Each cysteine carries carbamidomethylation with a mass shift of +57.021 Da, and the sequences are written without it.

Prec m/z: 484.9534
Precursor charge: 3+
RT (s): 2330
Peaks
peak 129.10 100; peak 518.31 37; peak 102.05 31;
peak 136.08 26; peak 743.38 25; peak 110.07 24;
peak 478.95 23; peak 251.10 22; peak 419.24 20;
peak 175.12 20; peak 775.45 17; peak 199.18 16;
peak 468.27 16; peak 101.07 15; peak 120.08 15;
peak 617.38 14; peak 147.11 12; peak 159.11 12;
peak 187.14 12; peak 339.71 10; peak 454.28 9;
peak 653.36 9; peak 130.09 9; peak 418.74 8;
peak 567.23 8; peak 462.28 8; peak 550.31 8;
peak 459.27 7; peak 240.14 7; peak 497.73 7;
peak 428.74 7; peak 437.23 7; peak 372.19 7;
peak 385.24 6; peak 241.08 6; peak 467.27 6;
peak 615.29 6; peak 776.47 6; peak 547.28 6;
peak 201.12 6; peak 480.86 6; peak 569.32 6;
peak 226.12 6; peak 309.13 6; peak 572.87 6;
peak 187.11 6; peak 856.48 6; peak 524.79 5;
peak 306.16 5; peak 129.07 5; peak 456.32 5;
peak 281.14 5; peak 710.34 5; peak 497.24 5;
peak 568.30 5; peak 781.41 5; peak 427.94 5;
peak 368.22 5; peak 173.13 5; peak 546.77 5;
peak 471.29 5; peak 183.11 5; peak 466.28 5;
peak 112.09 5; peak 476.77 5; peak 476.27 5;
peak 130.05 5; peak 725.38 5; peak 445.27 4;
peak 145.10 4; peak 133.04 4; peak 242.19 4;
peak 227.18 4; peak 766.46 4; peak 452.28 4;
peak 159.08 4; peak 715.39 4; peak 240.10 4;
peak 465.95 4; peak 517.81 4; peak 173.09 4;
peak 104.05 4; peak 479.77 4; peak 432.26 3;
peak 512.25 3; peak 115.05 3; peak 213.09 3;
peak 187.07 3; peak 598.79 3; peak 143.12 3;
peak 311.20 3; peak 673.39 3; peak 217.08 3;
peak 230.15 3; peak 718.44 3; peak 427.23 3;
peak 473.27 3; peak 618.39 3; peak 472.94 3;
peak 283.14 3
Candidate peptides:
* GGGHKIKGTVVLMR (confidence 99%)
Calculated mass: 1451.8395 Da | Mass error: -0.8 ppm | Bond coverage: 12 of 13 | Measured neutral mass: 1451.838 Da | Order not fixed by the main ion series: G3-H4
Assignments: immonium M = 104.05, immonium H = 110.07, immonium R-NH3 = 112.09, b2+ = 115.05, y1+ = 175.12, a4+ = 281.14, y2+ = 306.16, b4+ = 309.13, b7++ = 339.71, b8++ = 368.22, b9++ = 418.74, y3+ = 419.24, b5+ = 437.23, y8++ = 452.28, b10-H2O++ = 459.27, y13+++ = 465.95, y13+++ isotope = 466.28, b10++ = 468.27, prec-H2O+++ = 478.95, b11++ = 517.81, y4+ = 518.31, b6+ = 550.31, y10++ = 572.87, y5+ = 617.38, y7+ = 775.45

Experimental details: Sample details: material: tempeh; extract: SDS lysate, S-Trap tryptic peptides. Proteolysis: trypsin. How were the spectra acquired? On Orbitrap Exploris 480, using HCD.